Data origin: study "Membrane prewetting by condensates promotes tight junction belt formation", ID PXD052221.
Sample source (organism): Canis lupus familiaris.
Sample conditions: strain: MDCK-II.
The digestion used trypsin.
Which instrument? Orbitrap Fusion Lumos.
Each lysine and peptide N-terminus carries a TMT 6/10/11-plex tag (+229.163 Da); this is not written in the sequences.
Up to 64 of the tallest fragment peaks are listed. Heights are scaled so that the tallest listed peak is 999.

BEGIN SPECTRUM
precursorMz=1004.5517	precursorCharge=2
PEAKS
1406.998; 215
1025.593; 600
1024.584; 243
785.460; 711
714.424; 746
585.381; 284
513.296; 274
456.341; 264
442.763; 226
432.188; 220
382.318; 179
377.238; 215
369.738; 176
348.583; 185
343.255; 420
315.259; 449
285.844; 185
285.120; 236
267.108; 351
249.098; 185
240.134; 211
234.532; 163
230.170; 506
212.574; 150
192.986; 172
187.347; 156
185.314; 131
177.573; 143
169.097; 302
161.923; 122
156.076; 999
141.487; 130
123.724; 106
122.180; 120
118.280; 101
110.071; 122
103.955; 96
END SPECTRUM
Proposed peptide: IIEEAPAAIATPAVFEH (99%)
PTMs: only the fixed ones
Formula: C90[13C]4H147N20[15N]O27
Intensity explained: 60%
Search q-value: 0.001
Source protein: Acetyl-CoA carboxylase 1 (ACACA, A0A8C0RX08)
Residues: 424-440
Taxon: Canis lupus
Observed mass: 2007.089 Da
Cleavage: one end was not made by the enzyme
Residues the ladder does not order: P6-A8, I9-V14
Ions assigned: 156.076 (y1+); 285.120 (y2+); 432.188 (y3+); 343.255 (b1+); 456.341 (b2+); 585.381 (b3+); 714.424 (b4+); 785.460 (b5+); 1024.584 (b8+); 267.108 (y2-H2O+); 315.259 (a1+); 169.097 (internal-AP); 240.134 (internal-APA); 110.071 (immonium H); 230.170 (cleaved tag)